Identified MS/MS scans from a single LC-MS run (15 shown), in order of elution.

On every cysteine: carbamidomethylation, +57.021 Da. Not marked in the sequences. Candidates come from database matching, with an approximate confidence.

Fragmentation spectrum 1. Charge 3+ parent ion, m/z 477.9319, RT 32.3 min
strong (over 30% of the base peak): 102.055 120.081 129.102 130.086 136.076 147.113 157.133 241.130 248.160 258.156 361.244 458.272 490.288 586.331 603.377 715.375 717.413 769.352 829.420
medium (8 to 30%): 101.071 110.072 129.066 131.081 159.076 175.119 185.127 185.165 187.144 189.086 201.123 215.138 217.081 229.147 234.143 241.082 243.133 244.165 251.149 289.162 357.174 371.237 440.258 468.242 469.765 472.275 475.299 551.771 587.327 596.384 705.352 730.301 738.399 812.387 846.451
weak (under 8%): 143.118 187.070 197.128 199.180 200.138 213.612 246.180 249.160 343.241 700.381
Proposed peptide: TRLSQENIELTK (confident, 99%)
Molecular formula: C60H106N18O22 | Precursor error: +0.7 ppm | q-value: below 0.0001 | Source protein: Paramyosin (100114679, A0A7M7H8N9) | Observed mass: 1430.774 Da
Marked peaks: 101.071 Q immonium; 102.055 E immonium; 129.102 y1-H2O; 130.086 y1-NH3; 147.113 y1; 187.144 int. LT-CO; 197.128 int. LT-H2O; 201.123 int. LS; 215.138 int. LT; 241.130 b2-NH3; 243.133 int. IE; 248.160 y2; 258.156 b2; 343.241 a3; 357.174 int. ENI; 361.244 y3; 371.237 b3; 440.258 b4-H2O; 458.272 b4; 472.275 y4-H2O; 490.288 y4; 586.331 b5; 603.377 y5; 700.381 y6-NH3; 715.375 b6; 717.413 y6; 812.387 b7-NH3; 829.420 b7; 846.451 y7

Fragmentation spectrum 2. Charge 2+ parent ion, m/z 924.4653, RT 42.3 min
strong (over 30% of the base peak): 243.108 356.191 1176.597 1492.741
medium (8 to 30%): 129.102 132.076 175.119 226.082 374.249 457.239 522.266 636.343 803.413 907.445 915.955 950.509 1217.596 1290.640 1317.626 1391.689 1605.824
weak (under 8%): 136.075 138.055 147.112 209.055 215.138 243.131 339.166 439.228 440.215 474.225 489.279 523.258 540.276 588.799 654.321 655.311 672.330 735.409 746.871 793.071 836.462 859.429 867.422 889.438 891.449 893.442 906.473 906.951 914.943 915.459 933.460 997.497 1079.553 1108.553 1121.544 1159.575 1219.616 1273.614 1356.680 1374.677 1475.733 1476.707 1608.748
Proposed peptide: NQLTTNPENTVFDAKR (confident, 99%)
Molecular formula: C78H126N24O28 | Precursor error: -0.7 ppm | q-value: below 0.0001 | Source protein: Delta-aminolevulinic acid dehydratase (100120866, A0A7M7G5S9) | Observed mass: 1846.916 Da
Marked peaks: 175.119 y1; 215.138 int. LT; 226.082 b2-NH3; 243.108 b2; 339.166 b3-NH3; 356.191 b3; 374.249 y3; 439.228 b4-H2O; 440.215 b4-NH3; 457.239 b4; 489.279 y4; 540.276 y9++; 588.799 y10++; 636.343 y5; 654.321 b6-H2O; 672.330 b6; 735.409 y6; 746.871 y13++; 803.413 y14++; 836.462 y7; 915.459 precursor-H2O++; 915.955 precursor-NH3++; 950.509 y8; 1079.553 y9; 1159.575 y10-NH3; 1176.597 y10; 1273.614 y11-NH3; 1290.640 y11; 1391.689 y12; 1492.741 y13; 1605.824 y14

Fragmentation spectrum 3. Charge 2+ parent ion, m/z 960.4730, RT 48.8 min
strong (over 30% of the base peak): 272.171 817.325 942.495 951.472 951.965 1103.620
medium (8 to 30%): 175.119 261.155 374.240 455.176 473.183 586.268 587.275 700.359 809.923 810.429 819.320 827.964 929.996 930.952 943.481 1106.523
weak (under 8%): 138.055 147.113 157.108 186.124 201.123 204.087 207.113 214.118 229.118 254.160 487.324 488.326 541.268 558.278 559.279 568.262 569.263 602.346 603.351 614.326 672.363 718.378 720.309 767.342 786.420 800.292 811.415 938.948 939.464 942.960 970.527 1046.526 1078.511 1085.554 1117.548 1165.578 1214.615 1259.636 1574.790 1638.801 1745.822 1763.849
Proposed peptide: RPSSNCDPYAVTNALVR (probable, 90%)
Molecular formula: C80H130N26O27S | Precursor error: -0.3 ppm | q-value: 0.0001 | Source protein: Glutamine synthetase (A0A7M7IQ76) | Observed mass: 1918.931 Da
Marked peaks: 157.108 y1-H2O; 175.119 y1; 201.123 int. VT; 254.160 b2; 767.342 b14++; 800.292 b7-NH3; 817.325 b7; 951.472 precursor-H2O++; 951.965 precursor-NH3++; 1103.620 y10; 1745.822 b16; 1763.849 y16

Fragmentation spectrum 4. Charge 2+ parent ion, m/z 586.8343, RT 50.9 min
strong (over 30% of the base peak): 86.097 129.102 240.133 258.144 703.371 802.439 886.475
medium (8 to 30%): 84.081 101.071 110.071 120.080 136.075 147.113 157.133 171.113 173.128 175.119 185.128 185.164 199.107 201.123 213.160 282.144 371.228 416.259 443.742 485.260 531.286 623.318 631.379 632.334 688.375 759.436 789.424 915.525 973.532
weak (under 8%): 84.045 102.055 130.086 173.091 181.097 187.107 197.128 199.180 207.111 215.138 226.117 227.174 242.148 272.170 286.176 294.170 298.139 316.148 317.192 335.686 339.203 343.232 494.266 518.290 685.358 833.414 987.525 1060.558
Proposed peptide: GSILVATDVAAR (confident, 99%)
Molecular formula: C50H89N15O17 | Precursor error: -1.7 ppm | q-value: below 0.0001 | Source protein: RNA helicase (100119520, A0A7M7QJ42) | Observed mass: 1171.654 Da
Marked peaks: 86.097 L/I immonium; 171.113 int. VA; 173.091 int. AT; 173.128 int. SI-CO; 175.119 y1; 185.164 int. LV-CO; 199.180 int. IL-CO; 201.123 int. SI; 213.160 int. LV; 227.174 int. IL; 240.133 b3-H2O; 242.148 int. VAA; 258.144 b3; 298.139 int. TDV-H2O; 316.148 int. TDV; 317.192 y3; 343.232 a4; 371.228 b4; 416.259 y4; 531.286 y5; 632.334 y6; 685.358 y7-H2O; 703.371 y7; 802.439 y8; 915.525 y9

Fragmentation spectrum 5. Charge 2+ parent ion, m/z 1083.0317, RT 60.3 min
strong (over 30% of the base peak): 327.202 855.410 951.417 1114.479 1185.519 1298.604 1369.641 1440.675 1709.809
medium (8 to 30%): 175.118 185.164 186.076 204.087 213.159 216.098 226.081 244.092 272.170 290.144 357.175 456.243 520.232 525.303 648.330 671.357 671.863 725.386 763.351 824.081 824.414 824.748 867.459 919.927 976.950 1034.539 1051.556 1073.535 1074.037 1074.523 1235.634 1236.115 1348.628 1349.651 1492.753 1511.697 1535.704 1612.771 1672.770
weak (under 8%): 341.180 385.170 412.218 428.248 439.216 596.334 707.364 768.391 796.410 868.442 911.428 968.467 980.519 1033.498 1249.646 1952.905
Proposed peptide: VINEPTAAALAYGMDKTEDR (confident, 99%)
Molecular formula: C92H149N25O33S | Precursor error: +0.8 ppm | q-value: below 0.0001 | Source protein: Heat shock 70 kDa protein cognate 5 (A0A7M7LL53) | Observed mass: 2164.049 Da
Marked peaks: 175.118 y1; 185.164 a2; 213.159 b2; 216.098 int. NE-CO; 226.081 int. NE-H2O; 244.092 int. NE; 290.144 y2; 327.202 b3; 341.180 int. PTAA; 357.175 int. INE; 412.218 int. PTAAA; 428.248 a4; 439.216 b4-NH3; 456.243 b4; 520.232 y4; 525.303 int. PTAAAL; 648.330 y5; 707.364 b7-H2O; 725.386 b7; 763.351 y6; 796.410 b8; 855.410 y16++; 867.459 b9; 911.428 y17-NH3++; 919.927 y17++; 951.417 y8; 976.950 y18++; 1033.498 y19++; 1034.539 b11-NH3; 1074.037 precursor-H2O++; 1074.523 precursor-NH3++; 1114.479 y9; 1185.519 y10; 1298.604 y11; 1369.641 y12; 1440.675 y13; 1511.697 y14; 1612.771 y15; 1709.809 y16; 1952.905 y18

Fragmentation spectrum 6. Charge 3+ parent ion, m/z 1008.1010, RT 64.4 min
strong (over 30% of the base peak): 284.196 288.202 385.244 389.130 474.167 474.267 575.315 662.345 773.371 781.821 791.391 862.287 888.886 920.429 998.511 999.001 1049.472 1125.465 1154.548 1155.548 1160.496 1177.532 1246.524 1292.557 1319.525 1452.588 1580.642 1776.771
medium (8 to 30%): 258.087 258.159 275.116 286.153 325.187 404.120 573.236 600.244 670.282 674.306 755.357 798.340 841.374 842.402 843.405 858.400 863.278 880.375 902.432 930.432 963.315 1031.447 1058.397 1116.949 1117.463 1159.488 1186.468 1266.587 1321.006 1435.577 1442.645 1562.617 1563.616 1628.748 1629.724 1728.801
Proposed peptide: ALVTPCMPSCEPVQCDQEEESTGELR (confident, 99%)
Molecular formula: C121H196N34O48S4 | Precursor error: -0.4 ppm | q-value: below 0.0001 | Source protein: Uncharacterized protein (A0A7M7QY84) | Observed mass: 3021.281 Da
Marked peaks: 284.196 b3; 288.202 y2; 325.187 int. PVQ; 385.244 b4; 389.130 int. PCM; 404.120 int. QCD; 474.167 int. PSCE; 474.267 y4; 575.315 y5; 600.244 int. PVQCD; 662.345 y6; 670.282 int. PSCEPV; 755.357 b7-H2O; 773.371 b7; 781.821 y13-H2O++; 791.391 y7; 880.375 y15-NH3++; 888.886 y15++; 920.429 y8; 1049.472 y9; 1116.949 y19-NH3++; 1125.465 y19++; 1160.496 y10-NH3; 1177.532 y10; 1246.524 b11; 1292.557 y11; 1319.525 y22++; 1442.645 b13; 1452.588 y12; 1563.616 y13-NH3; 1580.642 y13; 1776.771 y15

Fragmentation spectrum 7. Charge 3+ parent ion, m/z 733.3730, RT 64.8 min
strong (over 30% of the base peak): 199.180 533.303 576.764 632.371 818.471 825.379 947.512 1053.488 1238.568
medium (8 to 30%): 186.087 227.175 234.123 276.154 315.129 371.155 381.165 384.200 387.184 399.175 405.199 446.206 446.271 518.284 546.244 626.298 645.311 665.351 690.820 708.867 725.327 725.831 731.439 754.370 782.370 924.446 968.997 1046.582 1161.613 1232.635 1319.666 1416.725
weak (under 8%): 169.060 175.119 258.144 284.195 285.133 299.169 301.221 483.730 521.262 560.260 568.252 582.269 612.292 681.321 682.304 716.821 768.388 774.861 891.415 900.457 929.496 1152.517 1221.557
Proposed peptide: NFHFVHPSADVESVVSGTIR (confident, 99%)
Molecular formula: C98H148N28O30 | Precursor error: +2.5 ppm | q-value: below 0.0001 | Source protein: Multifunctional fusion protein (A0A7M7LJ07) | Observed mass: 2197.097 Da
Marked peaks: 175.119 y1; 234.123 a2; 285.133 int. FH; 371.155 int. PSAD; 381.165 b3-H2O; 384.200 int. HFV; 399.175 b3; 446.271 y4; 483.730 b8++; 521.262 int. HFVH; 533.303 y5; 546.244 b4; 568.252 b10-NH3++; 576.764 b10++; 626.298 b11++; 632.371 y6; 645.311 b5; 682.304 b12-NH3++; 690.820 b12++; 708.867 y14++; 725.327 b13-H2O++; 725.831 b13-H2O++ isotope; 731.439 y7; 754.370 a6; 768.388 y15-H2O++; 774.861 b14-H2O++; 782.370 b6; 818.471 y8; 900.457 y17++; 929.496 y9-H2O; 947.512 y9; 968.997 y18++; 1046.582 y10; 1152.517 b10; 1161.613 y11; 1232.635 y12; 1319.666 y13; 1416.725 y14

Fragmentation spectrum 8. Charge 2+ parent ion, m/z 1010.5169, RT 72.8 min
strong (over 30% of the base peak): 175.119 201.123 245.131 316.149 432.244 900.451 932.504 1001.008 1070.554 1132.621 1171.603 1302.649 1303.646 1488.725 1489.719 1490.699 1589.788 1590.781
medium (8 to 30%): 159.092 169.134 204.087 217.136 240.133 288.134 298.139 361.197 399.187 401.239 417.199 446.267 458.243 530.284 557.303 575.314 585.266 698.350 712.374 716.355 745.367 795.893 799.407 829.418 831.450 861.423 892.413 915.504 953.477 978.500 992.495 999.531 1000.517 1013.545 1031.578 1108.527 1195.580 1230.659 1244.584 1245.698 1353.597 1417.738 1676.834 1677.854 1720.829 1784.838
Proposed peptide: LMVSGDGDITVTNDGATILK (confident, 99%)
Molecular formula: C85H146N22O32S | Precursor error: -0.1 ppm | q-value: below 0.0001 | Source protein: T-complex protein 1 subunit epsilon (100115898, A0A7M7G6V9) | Observed mass: 2019.019 Da
Marked peaks: 217.136 a2; 245.131 b2; 585.266 b6-H2O; 831.450 y8; 932.504 y9; 1013.545 y10-H2O; 1031.578 y10; 1132.621 y11; 1245.698 y12; 1303.646 b13; 1417.738 y14; 1589.788 y16; 1590.781 y16 isotope; 1676.834 y17

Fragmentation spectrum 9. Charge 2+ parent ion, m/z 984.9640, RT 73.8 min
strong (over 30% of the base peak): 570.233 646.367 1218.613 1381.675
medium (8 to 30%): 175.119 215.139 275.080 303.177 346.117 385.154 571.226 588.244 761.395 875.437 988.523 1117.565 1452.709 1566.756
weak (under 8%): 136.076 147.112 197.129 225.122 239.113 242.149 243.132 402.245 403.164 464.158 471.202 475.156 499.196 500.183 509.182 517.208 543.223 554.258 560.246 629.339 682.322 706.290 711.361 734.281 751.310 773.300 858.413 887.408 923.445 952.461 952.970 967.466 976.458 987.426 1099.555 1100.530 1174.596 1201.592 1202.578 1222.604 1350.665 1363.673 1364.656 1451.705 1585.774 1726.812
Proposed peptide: EICNAYTELNDPFVQR (confident, 99%)
Molecular formula: C85H129N23O29S | Precursor error: +4.4 ppm | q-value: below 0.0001 | Source protein: Lysine--tRNA ligase (100114247, A0A7M7IQY8) | Observed mass: 1967.913 Da
Marked peaks: 136.076 Y immonium; 175.119 y1; 215.139 a2; 225.122 b2-H2O; 243.132 b2; 275.080 int. CN; 303.177 y2; 346.117 int. CNA; 385.154 b3-H2O; 402.245 y3; 403.164 b3; 499.196 b4-H2O; 500.183 b4-NH3; 509.182 int. CNAY; 517.208 b4; 560.246 a5; 570.233 b5-H2O; 588.244 b5; 629.339 y5-NH3; 646.367 y5; 734.281 b6-NH3; 751.310 b6; 761.395 y6; 858.413 y7-NH3; 875.437 y7; 988.523 y8; 1099.555 y9-H2O; 1100.530 y9-NH3; 1117.565 y9; 1201.592 y10-NH3; 1218.613 y10; 1363.673 y11-H2O; 1364.656 y11-NH3; 1381.675 y11; 1452.709 y12; 1566.756 y13

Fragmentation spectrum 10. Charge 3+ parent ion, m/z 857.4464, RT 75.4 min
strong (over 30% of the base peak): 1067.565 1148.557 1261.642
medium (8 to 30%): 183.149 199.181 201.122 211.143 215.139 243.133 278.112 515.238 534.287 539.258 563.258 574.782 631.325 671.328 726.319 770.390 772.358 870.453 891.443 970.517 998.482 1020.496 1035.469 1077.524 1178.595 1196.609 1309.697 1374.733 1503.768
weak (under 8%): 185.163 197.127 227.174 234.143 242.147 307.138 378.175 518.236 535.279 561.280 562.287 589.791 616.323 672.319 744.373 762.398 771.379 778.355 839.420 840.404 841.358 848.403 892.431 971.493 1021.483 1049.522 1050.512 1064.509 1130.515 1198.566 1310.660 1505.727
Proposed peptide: LPDHVSLEEGALLEPLSVGVHACK (confident, 99%)
Molecular formula: C113H184N30O36S | Precursor error: -1.4 ppm | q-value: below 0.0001 | Observed mass: 2569.317 Da
Marked peaks: 183.149 a2; 199.181 int. LL-CO; 201.122 int. SL; 211.143 b2; 215.139 int. LE-CO; 227.174 int. LL; 243.133 int. LE; 307.138 y2; 378.175 y3; 515.238 y4; 534.287 y10++; 539.258 b10++; 574.782 b11++; 631.325 b12++; 671.328 y6; 770.390 y7; 839.420 y8-H2O; 840.404 y8-NH3; 970.517 y9; 1020.496 b9; 1049.522 a10; 1067.565 y10; 1077.524 b10; 1148.557 b11; 1178.595 y11-H2O; 1196.609 y11; 1261.642 b12; 1309.697 y12; 1374.733 b13; 1503.768 b14

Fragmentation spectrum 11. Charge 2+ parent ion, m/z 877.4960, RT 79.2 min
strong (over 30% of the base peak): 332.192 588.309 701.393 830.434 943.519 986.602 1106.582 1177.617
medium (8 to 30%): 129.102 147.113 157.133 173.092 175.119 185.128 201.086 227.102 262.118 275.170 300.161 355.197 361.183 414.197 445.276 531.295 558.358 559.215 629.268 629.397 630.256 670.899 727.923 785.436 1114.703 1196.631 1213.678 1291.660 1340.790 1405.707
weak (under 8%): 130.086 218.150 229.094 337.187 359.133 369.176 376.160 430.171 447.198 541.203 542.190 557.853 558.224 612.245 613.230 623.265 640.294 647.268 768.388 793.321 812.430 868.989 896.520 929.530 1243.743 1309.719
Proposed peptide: ALDNPEKPFLAILGGAK (confident, 99%)
Molecular formula: C81H132N20O23 | Precursor error: +0.0 ppm | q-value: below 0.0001 | Source protein: Phosphoglycerate kinase (A0A7M7LML8) | Observed mass: 1752.977 Da
Marked peaks: 129.102 y1-H2O; 130.086 y1-NH3; 147.113 y1; 157.133 a2; 185.128 b2; 218.150 y2; 275.170 y3; 332.192 y4; 337.187 int. PEK-H2O; 355.197 int. PEK; 414.197 b4; 445.276 y5; 557.853 y11++; 558.358 y6; 623.265 b6-NH3; 629.397 y7; 640.294 b6; 670.899 y13++; 727.923 y14++; 768.388 b7; 785.436 y15++; 868.989 precursor-NH3++; 986.602 y10; 1114.703 y11; 1196.631 b11; 1243.743 y12; 1309.719 b12; 1340.790 y13
Probable co-eluting peptide: EAFNNAYLELGGLGER, charge 2, m/z 876.93; its peaks: 175.119 y1; 201.086 b2; 361.183 y3; 588.309 y6; 701.393 y7; 830.434 y8; 943.519 y9; 1106.582 y10; 1177.617 y11; 1291.660 y12; 1405.707 y13

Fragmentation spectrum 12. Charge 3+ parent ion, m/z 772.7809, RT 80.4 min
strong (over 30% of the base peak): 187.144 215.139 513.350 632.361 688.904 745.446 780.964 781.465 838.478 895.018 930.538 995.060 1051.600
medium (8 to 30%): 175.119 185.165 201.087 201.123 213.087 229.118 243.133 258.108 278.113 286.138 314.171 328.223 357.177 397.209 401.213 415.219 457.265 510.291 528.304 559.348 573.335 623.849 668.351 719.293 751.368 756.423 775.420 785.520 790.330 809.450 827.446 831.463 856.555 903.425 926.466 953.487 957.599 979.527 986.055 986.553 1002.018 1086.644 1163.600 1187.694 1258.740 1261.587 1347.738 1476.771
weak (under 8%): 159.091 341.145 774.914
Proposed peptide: TLIEALDAILPPSRPTDKPLR (confident, 99%)
Molecular formula: C104H178N28O31 | Precursor error: -0.2 ppm | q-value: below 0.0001 | Source protein: Elongation factor 1-alpha (100114989, A0A7M7G2S6) | Observed mass: 2315.321 Da
Marked peaks: 175.119 y1; 187.144 a2; 201.087 int. EA; 201.123 int. LD-CO; 215.139 b2; 229.118 int. LD; 243.133 int. IE; 314.171 int. IEA; 328.223 b3; 457.265 b4; 510.291 b5-H2O; 513.350 y4; 528.304 b5; 623.849 y11-NH3++; 632.361 y11++; 688.904 y12++; 745.446 y13++; 780.964 y14++; 781.465 y14++ isotope; 827.446 b8; 838.478 y15++; 895.018 y16++; 930.538 y17++; 986.055 y18-H2O++; 986.553 y18-NH3++; 995.060 y18++; 1051.600 y19++

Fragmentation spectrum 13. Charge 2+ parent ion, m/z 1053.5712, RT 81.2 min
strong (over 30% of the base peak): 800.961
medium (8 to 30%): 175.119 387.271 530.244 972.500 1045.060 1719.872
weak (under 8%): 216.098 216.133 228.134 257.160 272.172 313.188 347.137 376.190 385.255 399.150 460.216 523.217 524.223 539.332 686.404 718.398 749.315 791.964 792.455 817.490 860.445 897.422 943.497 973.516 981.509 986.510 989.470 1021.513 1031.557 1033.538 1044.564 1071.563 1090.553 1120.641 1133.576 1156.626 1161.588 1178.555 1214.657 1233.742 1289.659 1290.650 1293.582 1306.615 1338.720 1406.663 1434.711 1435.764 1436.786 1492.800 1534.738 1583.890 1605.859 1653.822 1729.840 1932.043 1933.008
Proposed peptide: AGVYDPNRIFGVTTLDIVR (probable, 90%)
Molecular formula: C95H152N26O28 | Precursor error: +0.4 ppm | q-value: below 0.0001 | Source protein: Malate dehydrogenase (A0A7M7Q803) | Observed mass: 2105.128 Da
Marked peaks: 175.119 y1; 228.134 b3; 257.160 y2-NH3; 387.271 y3; 686.404 y12-H2O++; 791.964 y14-H2O++; 792.455 y14-NH3++; 800.961 y14++; 817.490 y7; 860.445 b16++; 986.510 b9; 1044.564 precursor-H2O++; 1045.060 precursor-NH3++; 1120.641 y10; 1133.576 b10; 1233.742 y11; 1289.659 b12; 1583.890 y14-NH3; 1719.872 b16; 1932.043 b18

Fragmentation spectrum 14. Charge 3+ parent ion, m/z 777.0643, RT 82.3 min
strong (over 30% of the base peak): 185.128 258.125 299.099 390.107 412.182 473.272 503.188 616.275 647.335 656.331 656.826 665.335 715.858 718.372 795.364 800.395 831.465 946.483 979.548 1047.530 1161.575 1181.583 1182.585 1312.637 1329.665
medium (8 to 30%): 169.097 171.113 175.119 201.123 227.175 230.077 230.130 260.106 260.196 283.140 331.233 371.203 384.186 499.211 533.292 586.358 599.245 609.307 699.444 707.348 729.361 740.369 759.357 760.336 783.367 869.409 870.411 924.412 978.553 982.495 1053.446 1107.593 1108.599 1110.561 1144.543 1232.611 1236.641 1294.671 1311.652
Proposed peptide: DNCLILAVTPANTDLANSDALK (confident, 99%)
Molecular formula: C98H165N27O36S | Precursor error: +3.4 ppm | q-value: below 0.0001 | Observed mass: 2328.171 Da
Marked peaks: 169.097 int. PA; 171.113 int. AV; 185.128 int. LA; 201.123 int. VT; 227.175 int. LI; 230.077 b2; 260.196 y2; 283.140 int. PAN; 331.233 y3; 384.186 int. TPAN; 390.107 b3; 499.211 int. PANTD; 503.188 b4; 533.292 y5; 599.245 b5-NH3; 616.275 b5; 647.335 y6; 656.331 y13-H2O++; 656.826 y13-NH3++; 665.335 y13++; 707.348 y14-NH3++; 715.858 y14++; 718.372 y7; 729.361 b6; 783.367 b7-NH3; 800.395 b7; 946.483 y9; 982.495 b9-H2O; 1047.530 y10; 1144.543 y11-NH3; 1161.575 y11; 1232.611 y12; 1311.652 y13-H2O; 1312.637 y13-NH3; 1329.665 y13

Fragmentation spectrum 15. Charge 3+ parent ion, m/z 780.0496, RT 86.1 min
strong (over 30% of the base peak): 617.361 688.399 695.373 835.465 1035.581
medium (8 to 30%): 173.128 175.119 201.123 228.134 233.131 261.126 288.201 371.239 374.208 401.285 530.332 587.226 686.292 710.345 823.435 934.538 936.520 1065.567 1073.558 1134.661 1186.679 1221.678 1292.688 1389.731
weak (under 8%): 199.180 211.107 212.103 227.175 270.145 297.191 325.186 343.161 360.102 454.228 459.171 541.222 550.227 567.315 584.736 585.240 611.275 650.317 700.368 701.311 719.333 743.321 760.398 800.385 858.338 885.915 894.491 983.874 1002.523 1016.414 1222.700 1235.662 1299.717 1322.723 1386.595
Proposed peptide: VQDDEVGDGTTSVTVFASELLR (confident, 99%)
Molecular formula: C99H160N26O39 | Precursor error: -2.8 ppm | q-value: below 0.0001 | Source protein: T-complex protein 1 subunit beta (A0A7M7LNN9) | Observed mass: 2337.127 Da
Marked peaks: 173.128 int. VT-CO; 175.119 y1; 199.180 int. LL-CO; 201.123 int. VT; 211.107 b2-NH3; 227.175 int. LL; 228.134 b2; 288.201 y2; 343.161 b3; 360.102 int. DDE; 401.285 y3; 459.171 int. DDEV; 530.332 y4; 587.226 b5; 617.361 y5; 686.292 b6; 688.399 y6; 743.321 b7; 835.465 y7; 858.338 b8; 934.538 y8; 1016.414 b10; 1035.581 y9; 1134.661 y10; 1221.678 y11; 1322.723 y12; 1386.595 b14-H2O

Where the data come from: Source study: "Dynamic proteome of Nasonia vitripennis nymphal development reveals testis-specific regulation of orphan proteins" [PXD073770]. Origin (species): Nasonia vitripennis. Enzyme: trypsin. Spectrometer: Q Exactive HF.